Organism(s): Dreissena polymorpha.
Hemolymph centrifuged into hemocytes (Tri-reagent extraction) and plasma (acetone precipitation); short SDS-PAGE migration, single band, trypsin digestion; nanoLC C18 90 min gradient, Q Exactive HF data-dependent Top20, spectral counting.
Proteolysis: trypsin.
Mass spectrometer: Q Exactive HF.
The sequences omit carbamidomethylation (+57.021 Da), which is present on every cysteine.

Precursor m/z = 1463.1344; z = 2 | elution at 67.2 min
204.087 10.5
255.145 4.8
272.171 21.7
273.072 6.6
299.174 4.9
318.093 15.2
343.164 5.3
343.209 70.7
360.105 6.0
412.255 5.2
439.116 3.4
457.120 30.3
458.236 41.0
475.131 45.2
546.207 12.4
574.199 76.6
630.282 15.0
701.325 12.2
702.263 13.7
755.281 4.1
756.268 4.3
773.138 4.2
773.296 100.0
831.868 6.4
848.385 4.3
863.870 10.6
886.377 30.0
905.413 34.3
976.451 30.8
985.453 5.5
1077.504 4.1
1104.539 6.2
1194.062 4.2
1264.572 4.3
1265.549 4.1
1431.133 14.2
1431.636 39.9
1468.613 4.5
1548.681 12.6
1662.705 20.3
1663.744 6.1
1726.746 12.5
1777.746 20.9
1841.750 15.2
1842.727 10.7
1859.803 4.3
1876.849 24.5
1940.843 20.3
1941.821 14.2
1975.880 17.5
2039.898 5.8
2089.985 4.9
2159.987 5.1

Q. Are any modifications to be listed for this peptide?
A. Yes, report acetylation on the N-terminus and oxidation on M16.

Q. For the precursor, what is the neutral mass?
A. A neutral mass of 2924.254 Da follows from (m/z − 1.00728) × 2.

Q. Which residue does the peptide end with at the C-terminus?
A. Arginine, R.

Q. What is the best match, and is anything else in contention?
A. (+42.01)-DDSDVQALVVDNGSGM(+15.99)CKAGFAGDDAPR - 99%

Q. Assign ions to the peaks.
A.
255.15 y2-NH3
272.17 y2
273.07 b2
299.17 int VQA
318.09 int DSD
343.16 int DVQ
343.21 y3
360.11 b3
412.26 int VQAL
457.12 b4-H2O
458.24 y4
475.13 b4
546.21 a5
574.20 b5
630.28 y6
701.33 y7
702.26 b6
755.28 b7-H2O
756.27 b7-NH3
773.30 b7
831.87 y17-CH4SO²⁺
848.39 y8
863.87 y17²⁺
886.38 b8
905.41 y9
976.45 y10
985.45 b9
1104.54 y11
1264.57 y12
1431.13 parent-CH4SO²⁺
1431.64 parent-CH4SO²⁺ M+1
1468.61 y14
1548.68 y16-CH4SO
1726.75 y17
1777.75 y18-CH4SO
1841.75 y18
1940.84 y19
2039.90 y20

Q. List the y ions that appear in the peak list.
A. y2, y3, y4, y6, y7, y8, y9, y10, y11, y12, y14, y17, y18, y19 and y20.

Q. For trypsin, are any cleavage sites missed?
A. The missed-cleavage count is 1, with no cut after K18.

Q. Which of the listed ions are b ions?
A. b2, b3, b4, b5, b6, b7, b8 and b9.

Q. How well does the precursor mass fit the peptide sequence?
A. Calculation gives m/z 1463.1349, hence an error of -0.3 ppm.